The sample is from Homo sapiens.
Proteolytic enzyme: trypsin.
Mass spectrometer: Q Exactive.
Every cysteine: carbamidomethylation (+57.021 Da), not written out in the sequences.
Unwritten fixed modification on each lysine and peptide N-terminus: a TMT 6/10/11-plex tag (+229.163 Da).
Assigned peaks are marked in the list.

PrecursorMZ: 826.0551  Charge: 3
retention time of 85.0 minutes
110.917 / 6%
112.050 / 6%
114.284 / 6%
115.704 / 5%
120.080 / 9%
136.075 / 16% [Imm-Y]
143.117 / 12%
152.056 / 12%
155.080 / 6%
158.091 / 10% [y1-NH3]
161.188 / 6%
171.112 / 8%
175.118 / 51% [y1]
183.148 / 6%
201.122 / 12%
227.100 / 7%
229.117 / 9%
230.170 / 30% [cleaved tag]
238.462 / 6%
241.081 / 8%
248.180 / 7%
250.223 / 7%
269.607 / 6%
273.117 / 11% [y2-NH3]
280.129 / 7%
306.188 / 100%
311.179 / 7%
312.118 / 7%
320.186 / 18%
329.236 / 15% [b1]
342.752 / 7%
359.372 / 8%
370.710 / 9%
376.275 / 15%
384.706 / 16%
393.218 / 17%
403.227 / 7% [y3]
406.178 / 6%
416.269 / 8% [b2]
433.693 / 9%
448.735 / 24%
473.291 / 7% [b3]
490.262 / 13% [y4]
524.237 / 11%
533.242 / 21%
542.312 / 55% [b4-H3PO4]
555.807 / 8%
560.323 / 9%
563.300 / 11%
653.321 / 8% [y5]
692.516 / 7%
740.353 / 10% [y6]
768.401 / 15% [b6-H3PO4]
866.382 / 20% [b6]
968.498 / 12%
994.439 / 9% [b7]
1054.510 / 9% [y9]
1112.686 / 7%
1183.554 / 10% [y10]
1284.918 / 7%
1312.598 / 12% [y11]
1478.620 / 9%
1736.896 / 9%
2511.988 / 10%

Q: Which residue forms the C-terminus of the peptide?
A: It is arginine (R).

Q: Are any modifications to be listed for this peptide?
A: Yes, modified as follows: phosphorylation on S4.

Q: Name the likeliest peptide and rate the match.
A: VSGS[+79.9663]PEQAVEENLSSYSLDR
Assignment confidence: 0.99

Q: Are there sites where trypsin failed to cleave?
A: Zero.

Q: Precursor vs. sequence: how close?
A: The computed m/z is 826.0529; the error is therefore +2.6 ppm.

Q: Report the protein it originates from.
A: Transforming acidic coiled-coil-containing protein 3 (TACC3, Q9Y6A5), residues 174 to 193.